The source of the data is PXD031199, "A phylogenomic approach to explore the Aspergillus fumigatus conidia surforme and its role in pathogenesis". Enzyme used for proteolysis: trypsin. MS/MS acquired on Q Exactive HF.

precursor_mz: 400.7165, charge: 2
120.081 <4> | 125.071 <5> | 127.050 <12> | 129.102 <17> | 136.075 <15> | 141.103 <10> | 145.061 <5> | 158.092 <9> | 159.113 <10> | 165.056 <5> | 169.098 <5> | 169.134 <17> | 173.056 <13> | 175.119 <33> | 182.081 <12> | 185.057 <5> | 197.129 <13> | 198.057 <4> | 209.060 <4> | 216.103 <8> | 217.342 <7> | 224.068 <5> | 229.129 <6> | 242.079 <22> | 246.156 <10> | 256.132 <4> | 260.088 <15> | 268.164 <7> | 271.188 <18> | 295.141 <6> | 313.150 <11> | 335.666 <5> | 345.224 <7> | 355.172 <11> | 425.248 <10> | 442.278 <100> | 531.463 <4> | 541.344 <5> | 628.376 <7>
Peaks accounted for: 175.119 [y1 +R], 246.156 [y2 +A], 345.224 [y3 +V], 442.278 [y4 +P], 541.344 [y5 +V], 628.376 [y6 +S], 173.056 [b2 +GD], 260.088 [b3 +S], 158.092 [y1-17], 229.129 [y2-17], 425.248 [y4-17], 242.079 [b3-18], 145.061 [a2], 169.134 [int VP-28], 197.129 [int VP], 268.164 [int PVA]
Peptide: GDSVPVAR
Confidence: 99%
Other possibilities: -
Explained intensity: 60% | Observed mass: 799.418 Da | Termini: one end was not made by the enzyme | Stretches of unproven order: G1-D2